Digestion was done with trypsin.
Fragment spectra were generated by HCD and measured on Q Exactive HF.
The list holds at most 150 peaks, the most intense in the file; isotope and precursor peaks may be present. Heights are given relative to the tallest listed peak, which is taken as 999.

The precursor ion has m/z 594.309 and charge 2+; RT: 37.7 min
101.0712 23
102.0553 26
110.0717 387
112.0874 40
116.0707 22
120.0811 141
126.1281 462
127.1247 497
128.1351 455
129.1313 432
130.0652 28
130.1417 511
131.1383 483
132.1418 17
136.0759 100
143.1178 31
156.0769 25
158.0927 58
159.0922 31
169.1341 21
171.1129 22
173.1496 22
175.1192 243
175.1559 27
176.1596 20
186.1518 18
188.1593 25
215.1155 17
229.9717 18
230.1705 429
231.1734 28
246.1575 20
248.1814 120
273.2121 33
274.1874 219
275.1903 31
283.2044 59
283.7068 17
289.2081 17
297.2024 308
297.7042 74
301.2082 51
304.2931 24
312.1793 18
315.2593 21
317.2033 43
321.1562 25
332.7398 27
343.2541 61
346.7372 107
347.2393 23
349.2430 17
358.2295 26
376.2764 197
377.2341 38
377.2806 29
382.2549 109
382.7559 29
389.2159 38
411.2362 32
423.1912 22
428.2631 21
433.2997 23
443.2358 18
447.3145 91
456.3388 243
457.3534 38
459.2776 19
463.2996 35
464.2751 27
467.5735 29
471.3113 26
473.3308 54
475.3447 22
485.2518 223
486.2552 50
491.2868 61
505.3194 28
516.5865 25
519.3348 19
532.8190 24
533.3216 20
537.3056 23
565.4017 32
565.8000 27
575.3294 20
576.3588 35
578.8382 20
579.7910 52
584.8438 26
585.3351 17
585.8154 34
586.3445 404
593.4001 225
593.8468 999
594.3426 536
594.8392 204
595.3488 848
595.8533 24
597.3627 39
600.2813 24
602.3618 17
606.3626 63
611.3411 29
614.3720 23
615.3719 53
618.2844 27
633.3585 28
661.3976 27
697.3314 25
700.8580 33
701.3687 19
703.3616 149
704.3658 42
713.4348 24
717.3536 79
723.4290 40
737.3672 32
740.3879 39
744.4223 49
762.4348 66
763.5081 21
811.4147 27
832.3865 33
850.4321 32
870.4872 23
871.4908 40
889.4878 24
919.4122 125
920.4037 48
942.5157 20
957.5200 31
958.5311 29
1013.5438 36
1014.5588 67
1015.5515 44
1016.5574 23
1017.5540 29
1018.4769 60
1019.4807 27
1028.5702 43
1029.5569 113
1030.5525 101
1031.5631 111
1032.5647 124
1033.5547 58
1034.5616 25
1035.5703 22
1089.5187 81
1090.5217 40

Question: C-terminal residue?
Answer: That is arginine (R).

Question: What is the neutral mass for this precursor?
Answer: First m/z − 1.00728, then × 2: 1186.603 Da.

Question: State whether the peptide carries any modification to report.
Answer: Yes: a TMT 6/10/11-plex tag on the N-terminus and deamidation on N4.

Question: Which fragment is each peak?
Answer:
imm R-NH3: 112.0874
imm F: 120.0811
tag reporter: 126.1281
tag reporter: 127.1247
tag reporter: 128.1351
tag reporter: 129.1313
tag reporter: 130.1417
tag reporter: 131.1383
tag reporter isotope: 132.1418
imm Y: 136.0759
y1-NH3: 158.0927
y1: 175.1192
intact tag: 230.1705
intact tag isotope: 231.1734
y2-NH3: 321.1562
a1: 349.2430
y3: 485.2518
y3 isotope: 486.2552
b2: 491.2868
y4: 600.2813
y5: 697.3314
b4: 703.3616
b4 isotope: 704.3658
b5: 850.4321

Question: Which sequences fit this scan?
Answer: (tmt)-FNPN(deam)FYR
Confidence in the match: 99%